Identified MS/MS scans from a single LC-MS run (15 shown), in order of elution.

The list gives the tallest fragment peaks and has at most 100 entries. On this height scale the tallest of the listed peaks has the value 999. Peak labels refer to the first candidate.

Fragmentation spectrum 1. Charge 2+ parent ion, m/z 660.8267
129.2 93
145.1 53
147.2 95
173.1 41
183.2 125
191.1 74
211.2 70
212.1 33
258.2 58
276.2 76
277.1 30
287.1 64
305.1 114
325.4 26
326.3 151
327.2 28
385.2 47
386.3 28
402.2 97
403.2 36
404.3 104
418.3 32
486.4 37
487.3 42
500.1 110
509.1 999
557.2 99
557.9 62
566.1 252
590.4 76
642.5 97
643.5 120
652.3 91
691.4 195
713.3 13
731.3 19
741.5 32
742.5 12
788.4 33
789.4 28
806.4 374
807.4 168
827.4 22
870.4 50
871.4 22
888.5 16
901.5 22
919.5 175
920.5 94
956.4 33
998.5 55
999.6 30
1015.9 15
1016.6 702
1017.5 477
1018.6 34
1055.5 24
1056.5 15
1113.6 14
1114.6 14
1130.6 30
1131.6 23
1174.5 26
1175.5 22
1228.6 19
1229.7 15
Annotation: y9(2+) at 509.1 | y9 at 1016.6 | y9 isotope at 1017.5 | y7 at 806.4 | y10(2+) at 566.1 | y6 at 691.4 | y8 at 919.5 | y7 isotope at 807.4 | b3 at 305.1 | y9-18(2+) at 500.1 | y3 at 404.3 | b4 at 402.2 | y1 at 147.2 | y8 isotope at 920.5 | y1-18 at 129.2 | y2 at 276.2 | y5 at 590.4 | b2 at 191.1 | b3-18 at 287.1 | y2-18 at 258.2 | y9-18 at 998.5 | b4-17 at 385.2 | a5 at 487.3 | b2-18 at 173.1 | y4-17 at 486.4 | b4 isotope at 403.2 | y7-18 at 788.4 | y10 at 1130.6 | b11 at 1174.5 | y10 isotope at 1131.6 | b11 isotope at 1175.5 | y8-18 at 901.5 | b7 at 731.3 | y10-17 at 1113.6 | b7-18 at 713.3
Sequences that fit:
  CSNPLDTSVKEK | 0.90

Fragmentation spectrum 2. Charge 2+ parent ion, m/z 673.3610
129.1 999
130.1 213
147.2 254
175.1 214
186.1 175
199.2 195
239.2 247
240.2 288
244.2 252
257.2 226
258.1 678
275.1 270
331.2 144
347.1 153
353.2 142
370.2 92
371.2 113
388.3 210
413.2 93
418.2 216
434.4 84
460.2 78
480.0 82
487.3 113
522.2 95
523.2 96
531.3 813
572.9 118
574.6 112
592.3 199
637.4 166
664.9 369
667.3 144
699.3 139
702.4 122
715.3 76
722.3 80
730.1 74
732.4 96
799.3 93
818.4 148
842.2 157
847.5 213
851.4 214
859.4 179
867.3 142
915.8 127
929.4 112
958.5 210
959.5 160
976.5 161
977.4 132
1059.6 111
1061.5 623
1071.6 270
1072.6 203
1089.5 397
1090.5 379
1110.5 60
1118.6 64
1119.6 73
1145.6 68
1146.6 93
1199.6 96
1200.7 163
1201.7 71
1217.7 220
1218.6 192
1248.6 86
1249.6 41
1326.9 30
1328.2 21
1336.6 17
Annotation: y1-18 at 129.1 | y2-17 at 258.1 | y9 at 1089.5 | b2-17 at 240.2 | b9 at 1071.6 | y2 at 275.1 | y1 at 147.2 | b2-18 at 239.2 | b2 at 257.2 | y10 at 1217.7 | y7 at 847.5 | b8 at 958.5 | y3 at 388.3 | y10 isotope at 1218.6 | b7 at 859.4 | y8 at 976.5 | b8 isotope at 959.5 | b3-17 at 353.2 | y4 at 487.3 | y3-17 at 371.2 | b10 at 1199.6 | b3 at 370.2
Sequences that fit:
  KQLECEQVLQK | 0.90

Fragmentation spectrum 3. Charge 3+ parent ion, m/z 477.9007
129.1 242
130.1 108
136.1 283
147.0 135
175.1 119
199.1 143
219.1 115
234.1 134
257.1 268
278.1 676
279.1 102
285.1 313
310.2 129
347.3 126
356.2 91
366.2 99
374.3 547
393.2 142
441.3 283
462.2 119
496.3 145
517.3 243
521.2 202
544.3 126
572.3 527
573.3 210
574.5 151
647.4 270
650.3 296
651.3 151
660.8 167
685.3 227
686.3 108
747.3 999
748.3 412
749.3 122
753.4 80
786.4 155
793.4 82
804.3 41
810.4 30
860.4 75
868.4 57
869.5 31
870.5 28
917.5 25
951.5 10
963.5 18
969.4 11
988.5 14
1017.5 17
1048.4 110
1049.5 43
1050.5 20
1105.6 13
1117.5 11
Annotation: y6 at 747.3 | y2 at 278.1 | y6(2+) at 374.3 | b5 at 572.3 | y6 isotope at 748.3 | b2 at 285.1 | y5 at 650.3 | b4 at 441.3 | a2 at 257.1 | b6 at 685.3 | b5 isotope at 573.3 | y4 at 521.2 | y5 isotope at 651.3 | y8(2+) at 496.3 | y3 at 393.2 | a5 at 544.3 | b9(3+) at 347.3 | y1 at 175.1 | y9 at 1048.4 | b6 isotope at 686.3 | b3-18 at 366.2 | a3 at 356.2 | y7 at 860.4 | y9 isotope at 1049.5
Sequences that fit:
  HFVGMLPEKDCR | 0.90

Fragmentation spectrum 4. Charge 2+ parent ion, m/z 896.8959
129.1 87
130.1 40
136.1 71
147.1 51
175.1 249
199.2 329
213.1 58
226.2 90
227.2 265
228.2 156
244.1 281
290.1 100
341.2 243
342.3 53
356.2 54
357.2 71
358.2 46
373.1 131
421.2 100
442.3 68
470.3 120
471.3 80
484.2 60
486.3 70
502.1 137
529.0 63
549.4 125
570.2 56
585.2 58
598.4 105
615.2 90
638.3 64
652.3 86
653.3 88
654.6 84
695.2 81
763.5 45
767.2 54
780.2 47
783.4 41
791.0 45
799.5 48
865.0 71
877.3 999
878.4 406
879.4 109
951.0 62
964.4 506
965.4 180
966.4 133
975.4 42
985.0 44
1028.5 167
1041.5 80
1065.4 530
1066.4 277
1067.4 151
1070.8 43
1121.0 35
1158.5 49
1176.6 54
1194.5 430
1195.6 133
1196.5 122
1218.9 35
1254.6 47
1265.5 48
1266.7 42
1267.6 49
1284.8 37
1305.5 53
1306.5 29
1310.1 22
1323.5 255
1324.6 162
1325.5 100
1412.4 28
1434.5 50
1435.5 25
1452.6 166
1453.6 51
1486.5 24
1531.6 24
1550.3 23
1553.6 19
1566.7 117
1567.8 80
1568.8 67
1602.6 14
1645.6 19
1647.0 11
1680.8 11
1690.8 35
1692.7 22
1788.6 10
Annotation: y7 at 877.3 | y9 at 1065.4 | y8 at 964.4 | y10 at 1194.5 | y7 isotope at 878.4 | a2 at 199.2 | y9 isotope at 1066.4 | b2 at 227.2 | y11 at 1323.5 | y1 at 175.1 | b3 at 341.2 | y8 isotope at 965.4 | y12 at 1452.6 | y11 isotope at 1324.6 | y10 isotope at 1195.6 | y4 at 549.4 | b4 at 470.3 | y13 at 1566.7 | y2 at 290.1 | y3 at 421.2 | y11-18(2+) at 653.3 | y5 at 652.3 | y13 isotope at 1567.8 | a4 at 442.3 | y10-18 at 1176.6 | y11-18 at 1305.5 | y12 isotope at 1453.6 | y12-18 at 1434.5 | y6 at 780.2
Sequences that fit:
  ILNEEETSPQCQMDR | 0.90

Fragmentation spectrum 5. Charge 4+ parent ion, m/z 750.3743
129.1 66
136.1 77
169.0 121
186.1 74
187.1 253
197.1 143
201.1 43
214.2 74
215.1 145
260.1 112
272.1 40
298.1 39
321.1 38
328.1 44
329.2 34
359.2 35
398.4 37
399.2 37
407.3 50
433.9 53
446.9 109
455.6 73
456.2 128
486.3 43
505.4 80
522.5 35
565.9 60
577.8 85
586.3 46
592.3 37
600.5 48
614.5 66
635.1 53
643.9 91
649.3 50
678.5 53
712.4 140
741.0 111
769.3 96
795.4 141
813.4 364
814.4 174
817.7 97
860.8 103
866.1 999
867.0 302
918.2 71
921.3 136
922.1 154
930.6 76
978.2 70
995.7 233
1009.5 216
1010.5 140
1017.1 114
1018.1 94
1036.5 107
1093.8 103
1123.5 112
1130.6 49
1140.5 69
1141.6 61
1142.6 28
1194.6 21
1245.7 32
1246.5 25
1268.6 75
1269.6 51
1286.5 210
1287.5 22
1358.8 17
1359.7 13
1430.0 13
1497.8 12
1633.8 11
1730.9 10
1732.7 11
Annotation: y16(2+) at 866.1 | b8 at 813.4 | y18(2+) at 995.7 | b10 at 1009.5 | b8 isotope at 814.4 | b8-18 at 795.4 | b7 at 712.4 | b10 isotope at 1010.5 | y17-18(2+) or y17-17(2+) at 921.3 | b9(2+) at 456.2 | b11-17 at 1123.5 | b9-18(2+) at 446.9 | y20(2+) at 1093.8 | y15(2+) at 817.7 | y16(3+) at 577.8 | b12 at 1268.6 | b11 at 1140.5 | b11 isotope at 1141.6 | y10(2+) at 565.9 | b12(2+) at 635.1 | b12 isotope at 1269.6 | y6 at 649.3 | b8(2+) at 407.3 | y10 at 1130.6 | y3 at 321.1 | y9(2+) at 522.5 | y11 at 1245.7 | y11 isotope at 1246.5 | y12 at 1358.8 | y12 isotope at 1359.7 | y15 at 1633.8 | y16 at 1730.9
Sequences that fit:
  AANRDLATPVMQPCTALDSHKELNTSSK | 0.90

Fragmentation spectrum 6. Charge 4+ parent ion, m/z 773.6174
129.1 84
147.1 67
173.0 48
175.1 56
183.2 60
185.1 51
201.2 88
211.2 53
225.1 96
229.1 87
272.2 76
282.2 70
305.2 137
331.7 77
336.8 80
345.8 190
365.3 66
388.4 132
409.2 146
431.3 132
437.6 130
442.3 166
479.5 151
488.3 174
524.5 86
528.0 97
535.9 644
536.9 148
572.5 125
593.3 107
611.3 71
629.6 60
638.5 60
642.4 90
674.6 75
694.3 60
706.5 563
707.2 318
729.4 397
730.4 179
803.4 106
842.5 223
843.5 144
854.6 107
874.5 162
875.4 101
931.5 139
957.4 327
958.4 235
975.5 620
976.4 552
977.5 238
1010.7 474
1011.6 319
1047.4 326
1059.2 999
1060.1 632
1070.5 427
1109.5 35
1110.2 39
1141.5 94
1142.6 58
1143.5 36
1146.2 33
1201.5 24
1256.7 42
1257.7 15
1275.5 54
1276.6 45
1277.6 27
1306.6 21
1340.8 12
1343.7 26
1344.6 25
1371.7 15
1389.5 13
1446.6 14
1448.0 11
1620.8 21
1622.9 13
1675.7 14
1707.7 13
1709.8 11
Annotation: y21(2+) at 1059.2 | y10(2+) at 535.9 | b10 at 975.5 | y21(3+) at 706.5 | y20(2+) at 1010.7 | y10 at 1070.5 | y7 at 729.4 | b10-18 at 957.4 | b10-18 isotope at 958.4 | y8 at 842.5 | b7(2+) at 345.8 | y7 isotope at 730.4 | b10(2+) or b5-18 at 488.3 | y4 at 442.3 | b9 at 874.5 | b4 at 409.2 | y8 isotope at 843.5 | y3 at 305.2 | b9(2+) at 437.6 | b6 at 593.3 | y17(2+) at 854.6 | b8 at 803.4 | b9 isotope at 875.4 | b11-18(2+) at 528.0 | y11 at 1141.5 | y6 at 642.4 | y2-17 at 201.2 | y1-18 at 129.1 | b7-18(2+) at 336.8 | y1 at 147.1 | y7(2+) at 365.3 | y11 isotope at 1142.6 | b2 at 185.1 | y22(2+) at 1109.5 | y13 at 1343.7 | y13 isotope at 1344.6 | y24(2+) at 1201.5 | y16 at 1620.8 | y14 at 1446.6 | y17 at 1707.7
Sequences that fit:
  SPHSPSPIATPPSQSSSCSDAPMLSTVHSAK | 0.90

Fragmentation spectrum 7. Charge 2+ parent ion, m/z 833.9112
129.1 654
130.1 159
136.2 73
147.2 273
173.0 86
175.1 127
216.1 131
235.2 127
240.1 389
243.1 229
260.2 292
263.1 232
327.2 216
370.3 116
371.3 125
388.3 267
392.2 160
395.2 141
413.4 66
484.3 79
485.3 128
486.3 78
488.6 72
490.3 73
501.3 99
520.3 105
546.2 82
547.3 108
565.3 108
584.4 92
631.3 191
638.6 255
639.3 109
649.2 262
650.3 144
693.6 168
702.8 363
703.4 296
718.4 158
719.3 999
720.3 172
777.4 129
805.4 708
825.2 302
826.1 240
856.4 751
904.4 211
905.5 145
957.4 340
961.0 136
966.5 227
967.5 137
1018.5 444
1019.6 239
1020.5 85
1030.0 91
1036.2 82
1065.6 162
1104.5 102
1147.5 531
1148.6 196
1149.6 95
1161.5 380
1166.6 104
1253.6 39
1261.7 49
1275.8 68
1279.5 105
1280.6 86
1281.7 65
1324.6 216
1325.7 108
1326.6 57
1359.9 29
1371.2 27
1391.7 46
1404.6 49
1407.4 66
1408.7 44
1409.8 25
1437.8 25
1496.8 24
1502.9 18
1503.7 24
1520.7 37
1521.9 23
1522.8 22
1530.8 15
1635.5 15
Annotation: y7 at 805.4 | y1-18 at 129.1 | y10 at 1147.5 | y9 at 1018.5 | y12(2+) at 702.8 | prec-18(2+) at 825.2 | y2 at 260.2 | y1 at 147.2 | y3 at 388.3 | b5 at 649.2 | y11(2+) at 638.6 | y9 isotope at 1019.6 | b2 at 263.1 | y2-17 at 243.1 | y8 at 904.4 | y10 isotope at 1148.6 | b5-18 at 631.3 | b3 at 392.2 | y6 at 718.4 | y8 isotope at 905.5 | b5 isotope at 650.3 | a2 at 235.2 | y3-17 at 371.3 | y3-18 at 370.3 | y10-18(2+) at 565.3 | b4 at 520.3 | b11 at 1279.5 | b10 at 1166.6 | y4 at 501.3 | b11 isotope at 1280.6 | y4-17 at 484.3 | y11 at 1275.8 | y12 at 1404.6 | b13 at 1520.7 | b13-17 at 1503.7
Sequences that fit:
  FDEKENVSNCIQLK | 0.90

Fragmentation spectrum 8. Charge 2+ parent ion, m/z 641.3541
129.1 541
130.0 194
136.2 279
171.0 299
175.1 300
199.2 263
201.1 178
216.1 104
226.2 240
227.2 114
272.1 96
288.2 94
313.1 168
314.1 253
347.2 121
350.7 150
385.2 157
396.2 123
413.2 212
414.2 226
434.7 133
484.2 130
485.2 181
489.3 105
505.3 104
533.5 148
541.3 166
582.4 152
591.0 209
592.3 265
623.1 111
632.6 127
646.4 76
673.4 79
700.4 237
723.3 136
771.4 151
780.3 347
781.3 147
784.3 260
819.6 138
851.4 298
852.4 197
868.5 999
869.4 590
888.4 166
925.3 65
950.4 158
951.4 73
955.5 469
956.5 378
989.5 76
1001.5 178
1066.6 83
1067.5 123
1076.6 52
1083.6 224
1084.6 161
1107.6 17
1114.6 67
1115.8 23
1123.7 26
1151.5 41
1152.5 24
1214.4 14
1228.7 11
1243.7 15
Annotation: y8 at 868.5 | y8 isotope at 869.4 | y9 at 955.5 | y1 at 175.1 | a2 at 171.0 | b2 at 199.2 | y6 at 700.4 | b4 at 414.2 | y10 at 1083.6 | y11(2+) at 591.0 | y10 isotope at 1084.6 | b6 at 582.4 | y7 at 771.4 | y6(2+) at 350.7 | y8(2+) at 434.7 | prec-18(2+) at 632.6 | b4-18 at 396.2 | y2 at 288.2 | y10-17 at 1066.6 | b11 at 1107.6
Sequences that fit:
  TPQSPAPCVLLR | 0.90

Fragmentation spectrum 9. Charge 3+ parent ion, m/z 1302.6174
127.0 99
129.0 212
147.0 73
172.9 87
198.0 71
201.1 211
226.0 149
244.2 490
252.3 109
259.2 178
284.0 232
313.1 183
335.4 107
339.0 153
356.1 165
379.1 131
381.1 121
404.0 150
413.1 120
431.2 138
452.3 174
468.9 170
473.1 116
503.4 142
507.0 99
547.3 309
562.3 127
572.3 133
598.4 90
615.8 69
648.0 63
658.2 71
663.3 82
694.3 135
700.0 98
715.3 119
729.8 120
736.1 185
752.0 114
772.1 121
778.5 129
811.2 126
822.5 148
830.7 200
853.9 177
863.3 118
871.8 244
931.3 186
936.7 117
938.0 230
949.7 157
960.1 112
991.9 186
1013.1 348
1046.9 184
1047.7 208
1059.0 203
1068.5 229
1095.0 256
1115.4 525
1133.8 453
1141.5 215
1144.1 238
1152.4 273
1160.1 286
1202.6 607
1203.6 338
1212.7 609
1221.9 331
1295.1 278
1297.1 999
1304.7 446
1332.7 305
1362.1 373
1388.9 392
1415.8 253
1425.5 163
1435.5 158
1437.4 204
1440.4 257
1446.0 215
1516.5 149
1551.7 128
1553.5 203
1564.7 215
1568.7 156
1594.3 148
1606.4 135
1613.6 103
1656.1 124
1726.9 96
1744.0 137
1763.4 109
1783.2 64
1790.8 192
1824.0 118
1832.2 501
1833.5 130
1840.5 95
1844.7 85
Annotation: y10 at 1202.6 | b33(2+) at 1832.2 | y2 at 244.2 | b21-18(2+) at 1133.8 | y12 at 1388.9 | y10 isotope at 1203.6 | b33(3+) at 1221.9 | b31(3+) at 1152.4 | y26(2+) at 1440.4 | b16(2+) at 871.8 | b19-18(2+) at 1047.7 | y4 at 452.3 | y8(2+) at 468.9 | y7 at 822.5 | b4 at 431.2 | y13 at 1551.7 | y3 at 381.1 | y8 at 936.7 | b32(2+) at 1763.4 | y1 at 147.0 | b12(2+) at 658.2
Sequences that fit:
  ATEEPEDVRSEAALDQEQITAAYSVEHNQLEAHPK | 0.99

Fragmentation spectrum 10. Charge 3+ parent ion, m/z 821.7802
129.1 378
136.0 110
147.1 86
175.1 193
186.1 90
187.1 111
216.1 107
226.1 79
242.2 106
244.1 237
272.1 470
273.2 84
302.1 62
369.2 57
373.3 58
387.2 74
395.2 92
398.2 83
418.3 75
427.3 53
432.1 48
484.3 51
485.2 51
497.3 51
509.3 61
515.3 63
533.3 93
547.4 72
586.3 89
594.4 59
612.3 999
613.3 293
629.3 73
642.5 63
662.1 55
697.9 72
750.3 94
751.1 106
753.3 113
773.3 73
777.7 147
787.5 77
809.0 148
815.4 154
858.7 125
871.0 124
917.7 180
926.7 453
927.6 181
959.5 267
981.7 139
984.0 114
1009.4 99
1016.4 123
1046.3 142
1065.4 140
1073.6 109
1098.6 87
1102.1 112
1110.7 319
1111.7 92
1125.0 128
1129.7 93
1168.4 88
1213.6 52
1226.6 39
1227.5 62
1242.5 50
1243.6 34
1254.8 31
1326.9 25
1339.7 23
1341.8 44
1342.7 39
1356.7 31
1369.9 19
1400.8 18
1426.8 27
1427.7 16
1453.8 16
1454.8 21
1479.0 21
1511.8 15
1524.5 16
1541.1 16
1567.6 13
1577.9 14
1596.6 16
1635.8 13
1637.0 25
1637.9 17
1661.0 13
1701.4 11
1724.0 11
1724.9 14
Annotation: y6 at 612.3 | b18(2+) at 926.7 | y1-18 at 129.1 | y6 isotope at 613.3 | b18-18(2+) at 917.7 | y22(2+) at 1125.0 | y17(2+) at 871.0 | y19(2+) at 984.0 | b2 at 216.1 | y10 at 1009.4 | y22(3+) at 750.3 | y23(2+) at 1168.4 | a11 at 1098.6 | y1 at 147.1 | a4 or b8(2+) at 398.2 | y4 at 418.3 | y5 at 515.3 | y6-18 at 594.4 | b12 at 1213.6 | b13 at 1341.8 | b13 isotope at 1342.7 | b14 at 1454.8 | b15 at 1511.8
Sequences that fit:
  KSPLALLAQTCSQIGKPDPPPSSK | 0.90

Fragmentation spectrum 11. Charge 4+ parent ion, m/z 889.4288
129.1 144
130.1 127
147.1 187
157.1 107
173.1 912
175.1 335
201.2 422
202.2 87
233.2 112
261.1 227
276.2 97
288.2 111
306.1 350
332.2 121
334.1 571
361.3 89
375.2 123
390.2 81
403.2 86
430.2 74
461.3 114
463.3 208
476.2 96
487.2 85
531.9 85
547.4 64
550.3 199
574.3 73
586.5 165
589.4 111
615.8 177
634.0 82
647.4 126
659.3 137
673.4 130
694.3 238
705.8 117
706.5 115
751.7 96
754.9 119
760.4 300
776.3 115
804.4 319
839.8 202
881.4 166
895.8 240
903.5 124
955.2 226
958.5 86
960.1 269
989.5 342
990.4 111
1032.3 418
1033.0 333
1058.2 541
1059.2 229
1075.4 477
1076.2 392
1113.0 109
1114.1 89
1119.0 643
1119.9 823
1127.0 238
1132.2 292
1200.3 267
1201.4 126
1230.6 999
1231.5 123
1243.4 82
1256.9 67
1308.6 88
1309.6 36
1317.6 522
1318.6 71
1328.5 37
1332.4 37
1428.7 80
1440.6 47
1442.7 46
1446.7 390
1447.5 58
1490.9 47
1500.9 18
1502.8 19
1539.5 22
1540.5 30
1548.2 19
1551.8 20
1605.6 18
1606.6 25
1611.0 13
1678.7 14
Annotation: a2 at 173.1 | y32(3+) at 1119.0 | y21(2+) at 1058.2 | y31(3+) at 1075.4 | b2 at 201.2 | y30(3+) at 1032.3 | b28(2+) at 1446.7 | y29(3+) at 989.5 | y19(2+) at 960.1 | y23(2+) at 1200.3 | y18(2+) at 895.8 | y28(3+) or b18(2+) at 955.2 | y1 at 147.1 | y1-18 at 129.1 | y20(3+) at 673.4 | b12(2+) at 647.4 | y3 at 375.2 | b3 at 332.2 | y22(3+) at 754.9 | y21(3+) at 705.8 | b4 at 461.3 | y2 at 276.2 | y14(2+) or b22-18(3+) at 751.7 | y24(2+) at 1256.9 | b13 at 1440.6
Sequences that fit:
  SIMEECGGVHIHFPVEGSGSDTVVIRGPSSDVEK | 0.90

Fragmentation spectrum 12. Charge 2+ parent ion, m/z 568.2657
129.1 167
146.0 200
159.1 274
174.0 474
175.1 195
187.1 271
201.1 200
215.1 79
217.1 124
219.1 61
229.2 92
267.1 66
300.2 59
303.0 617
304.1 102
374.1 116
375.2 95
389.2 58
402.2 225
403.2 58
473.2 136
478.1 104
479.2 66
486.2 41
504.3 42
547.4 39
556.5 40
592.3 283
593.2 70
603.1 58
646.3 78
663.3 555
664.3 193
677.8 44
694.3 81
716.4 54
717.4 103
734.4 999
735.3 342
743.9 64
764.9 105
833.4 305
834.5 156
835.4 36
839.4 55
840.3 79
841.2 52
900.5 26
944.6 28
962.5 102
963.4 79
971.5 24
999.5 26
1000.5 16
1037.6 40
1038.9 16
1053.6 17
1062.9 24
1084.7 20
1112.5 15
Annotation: y7 at 734.4 | b2 at 303.0 | y6 at 663.3 | b1 at 174.0 | y7 isotope at 735.3 | y8 at 833.4 | y5 at 592.3 | b3 at 402.2 | a1 at 146.0 | y1 at 175.1 | y6 isotope at 664.3 | y8 isotope at 834.5 | b4 at 473.2 | a3 at 374.1 | y4 at 478.1 | y9 at 962.5 | y3 at 375.2 | y9 isotope at 963.4 | y6-17 at 646.3 | y5 isotope at 593.2 | b3 isotope at 403.2 | y7-18 at 716.4
Sequences that fit:
  [+42.0106]-MEVAANCSLR | 0.90

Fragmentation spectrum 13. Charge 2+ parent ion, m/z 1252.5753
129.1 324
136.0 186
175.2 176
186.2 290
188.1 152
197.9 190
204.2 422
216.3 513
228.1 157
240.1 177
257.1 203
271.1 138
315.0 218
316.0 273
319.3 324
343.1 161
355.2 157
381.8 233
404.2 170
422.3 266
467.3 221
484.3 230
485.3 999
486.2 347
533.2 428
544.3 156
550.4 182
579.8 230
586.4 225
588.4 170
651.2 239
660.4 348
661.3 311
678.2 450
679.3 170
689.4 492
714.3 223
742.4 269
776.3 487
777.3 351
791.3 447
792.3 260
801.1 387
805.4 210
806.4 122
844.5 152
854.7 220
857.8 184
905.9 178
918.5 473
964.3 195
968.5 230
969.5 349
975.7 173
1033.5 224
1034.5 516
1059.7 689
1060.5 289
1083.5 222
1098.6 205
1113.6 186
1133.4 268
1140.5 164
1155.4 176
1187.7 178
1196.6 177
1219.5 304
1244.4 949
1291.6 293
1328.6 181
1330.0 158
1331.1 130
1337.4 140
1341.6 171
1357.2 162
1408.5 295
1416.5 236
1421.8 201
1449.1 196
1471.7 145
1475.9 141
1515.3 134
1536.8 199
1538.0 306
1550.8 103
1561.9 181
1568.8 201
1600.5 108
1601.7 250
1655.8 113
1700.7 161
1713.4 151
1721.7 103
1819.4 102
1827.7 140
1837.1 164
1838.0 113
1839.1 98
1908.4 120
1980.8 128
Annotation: prec-17(2+) at 1244.4 | y19(2+) at 1059.7 | y6 at 678.2 | y7 at 791.3 | y5-17 at 533.2 | y2 at 204.2 | b15(2+) at 801.1 | y3 at 319.3 | y1-18 at 129.1 | y11 at 1219.5 | b2 or y2-18 at 186.2 | y4 at 422.3 | y7 isotope at 792.3 | b7-17 at 651.2 | b9 at 968.5 | b5 at 484.3 | y9 at 1033.5 | b10 at 1083.5 | b8 at 805.4 | y14 at 1536.8 | Imm-Y at 136.0 | y5 at 550.4 | a13 at 1328.6 | y4-18 at 404.2 | y6 isotope at 679.3 | b14 at 1471.7 | b8 isotope at 806.4 | b15 at 1600.5
Sequences that fit:
  NASNPLAHYDTTADEILQQCDGK | 0.90

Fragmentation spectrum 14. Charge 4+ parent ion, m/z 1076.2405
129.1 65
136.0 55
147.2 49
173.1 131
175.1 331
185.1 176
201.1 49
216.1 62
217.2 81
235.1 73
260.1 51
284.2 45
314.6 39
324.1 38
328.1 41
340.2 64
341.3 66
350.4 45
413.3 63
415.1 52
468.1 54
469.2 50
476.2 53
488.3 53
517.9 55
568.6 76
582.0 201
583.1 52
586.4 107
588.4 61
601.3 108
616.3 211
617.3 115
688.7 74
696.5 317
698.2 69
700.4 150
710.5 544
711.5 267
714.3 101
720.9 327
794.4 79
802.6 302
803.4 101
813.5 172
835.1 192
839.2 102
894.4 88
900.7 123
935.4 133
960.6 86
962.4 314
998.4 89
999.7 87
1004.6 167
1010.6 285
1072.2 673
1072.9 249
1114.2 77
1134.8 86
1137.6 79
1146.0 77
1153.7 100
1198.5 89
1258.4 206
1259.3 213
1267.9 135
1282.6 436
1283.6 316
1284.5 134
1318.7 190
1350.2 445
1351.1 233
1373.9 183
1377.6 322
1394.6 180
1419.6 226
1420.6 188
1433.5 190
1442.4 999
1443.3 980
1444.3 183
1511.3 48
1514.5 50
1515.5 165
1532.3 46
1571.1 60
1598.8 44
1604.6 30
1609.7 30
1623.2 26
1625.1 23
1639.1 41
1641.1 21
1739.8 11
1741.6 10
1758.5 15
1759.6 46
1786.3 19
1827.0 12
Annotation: y24(2+) at 1442.4 | b13(2+) at 710.5 | y22(2+) at 1350.2 | b12 at 1282.6 | y1 at 175.1 | y10(2+) at 720.9 | b12 isotope at 1283.6 | b15(2+) at 802.6 | b13 at 1419.6 | y4 at 616.3 | y20(2+) at 1258.4 | y8(2+) at 582.0 | y12(2+) at 835.1 | b13 isotope at 1420.6 | b26(2+) at 1373.9 | b9-18 at 935.4 | y22(3+) at 900.7 | y20(3+) at 839.2 | y5-17 at 714.3 | y7-17 at 998.4 | b17(2+) at 894.4 | b19(2+) at 999.7 | a1 at 129.1 | a2 at 216.1 | Imm-Y at 136.0
Sequences that fit:
  RSAAEMYGSVTEHPSPSPLLSSSFDLDYDFQRDYYDR | 0.90

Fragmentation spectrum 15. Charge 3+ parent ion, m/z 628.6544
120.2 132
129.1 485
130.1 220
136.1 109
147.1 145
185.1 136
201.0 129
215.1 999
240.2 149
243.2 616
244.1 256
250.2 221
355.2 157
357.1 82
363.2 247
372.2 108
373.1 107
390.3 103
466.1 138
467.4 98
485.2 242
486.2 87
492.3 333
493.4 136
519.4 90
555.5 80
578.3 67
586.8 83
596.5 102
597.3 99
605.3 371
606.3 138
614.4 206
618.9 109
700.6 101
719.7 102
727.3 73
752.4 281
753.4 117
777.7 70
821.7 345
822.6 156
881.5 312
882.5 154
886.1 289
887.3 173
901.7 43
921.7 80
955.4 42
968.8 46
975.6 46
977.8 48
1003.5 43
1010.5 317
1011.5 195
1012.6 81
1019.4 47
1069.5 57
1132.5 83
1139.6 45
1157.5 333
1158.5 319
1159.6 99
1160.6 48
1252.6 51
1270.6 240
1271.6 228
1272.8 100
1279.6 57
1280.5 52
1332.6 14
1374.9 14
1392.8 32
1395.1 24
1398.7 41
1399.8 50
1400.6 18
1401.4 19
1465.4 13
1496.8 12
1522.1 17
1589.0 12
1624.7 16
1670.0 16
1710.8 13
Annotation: a2 at 215.1 | b2 at 243.2 | y1-18 at 129.1 | y5 at 605.3 | y13(2+) at 821.7 | y9 at 1157.5 | y4 at 492.3 | y8 at 1010.5 | y7 at 881.5 | y14(2+) at 886.1 | y6 at 752.4 | y3 at 363.2 | y10 at 1270.6 | y10 isotope at 1271.6 | y2 at 250.2 | b5 at 614.4 | y8 isotope at 1011.5 | y7 isotope at 882.5 | y1 at 147.1 | y5 isotope at 606.3 | y4 isotope at 493.4 | Imm-F at 120.2 | y6 isotope at 753.4 | b9 at 1132.5 | b3 at 357.1 | b6 at 727.3 | b10 at 1279.6 | b10 isotope at 1280.5 | y10-18 at 1252.6 | y9-18 at 1139.6 | b8 at 1003.5 | y11 at 1398.7 | b11 at 1392.8
Sequences that fit:
  LENEKLFEEFLELCK | 0.90

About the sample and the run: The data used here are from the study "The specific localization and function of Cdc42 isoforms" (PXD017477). The origin of the sample is Homo sapiens. The study asks whether the two splice isoforms of CDC42, the ubiquitous (CDC42u) and the brain isoform (CDC42b), bind different partners. GFP-tagged constitutively active forms of each isoform, and a GFP-only control, were expressed in HEK cells and pulled down with GFP-Trap beads. Co-precipitated proteins were identified by LC-MS/MS with 4 replicates per condition. Protein cleavage by trypsin. For these measurements the instrument was Orbitrap Fusion and fragmentation was done by HCD. Expect fragment mass errors of up to 0.5 m/z.